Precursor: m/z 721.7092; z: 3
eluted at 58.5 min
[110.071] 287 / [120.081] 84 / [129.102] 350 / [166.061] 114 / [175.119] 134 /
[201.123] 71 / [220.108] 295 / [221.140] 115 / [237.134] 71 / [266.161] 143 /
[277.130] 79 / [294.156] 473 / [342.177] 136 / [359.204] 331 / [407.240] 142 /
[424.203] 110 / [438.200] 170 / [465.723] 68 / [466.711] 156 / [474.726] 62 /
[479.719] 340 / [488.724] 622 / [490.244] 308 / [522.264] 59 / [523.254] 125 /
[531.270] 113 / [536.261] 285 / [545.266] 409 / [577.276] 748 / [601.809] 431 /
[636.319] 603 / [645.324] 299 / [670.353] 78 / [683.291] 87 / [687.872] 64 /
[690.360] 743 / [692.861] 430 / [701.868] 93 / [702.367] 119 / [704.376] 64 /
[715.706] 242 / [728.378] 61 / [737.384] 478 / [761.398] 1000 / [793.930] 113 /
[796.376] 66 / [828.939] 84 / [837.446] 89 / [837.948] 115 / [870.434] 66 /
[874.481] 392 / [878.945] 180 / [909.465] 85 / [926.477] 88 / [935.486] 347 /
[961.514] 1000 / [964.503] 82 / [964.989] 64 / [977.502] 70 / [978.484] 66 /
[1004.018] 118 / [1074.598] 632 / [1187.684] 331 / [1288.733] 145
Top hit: [+57.0215]-VHINGC[+57.0215]HTLLSLALSMPSR, possible; else VH[+57.0215]INGC[+57.0215]HTLLSLALSMPSR, possible
Protein: Condensin complex subunit dpy-26 (dpy-26, G5EGE9)
Taxon: Caenorhabditis elegans
Neutral mass: 2162.106 Da
Interpreted peaks, assuming the first:
175.119 y1
359.204 y3
490.244 y4
577.276 y5
690.360 y6
761.398 y7
874.481 y8
961.514 y9
1074.598 y10
1187.684 y11
1288.733 y12
878.945 y16^2
935.486 y17^2
1004.018 y18^2
294.156 b2
407.240 b3
438.200 b7^2
488.724 b8^2
545.266 b9^2
601.809 b10^2
645.324 b11^2
701.868 b12^2
737.384 b13^2
793.930 b14^2
837.446 b15^2
342.177 y3-NH3
870.434 y16-NH3^2
926.477 y17-H2O^2
479.719 b8-H2O^2
536.261 b9-H2O^2
636.319 b11-H2O^2
692.861 b12-H2O^2
728.378 b13-H2O^2
129.102 a1
266.161 a2
715.706 p-H2O^3
201.123 int. LS
110.071 imm H
702.367 b12^2 13C
837.948 b15^2 13C

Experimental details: Biological source: Caenorhabditis elegans. The sample: treatment: BS3 cross-linking; dose: 0.5 mM BS3; extract: in-gel trypsin digest of cross-linked bands. Proteins were proteolysed with trypsin. Acquisition was done on Orbitrap Ascend.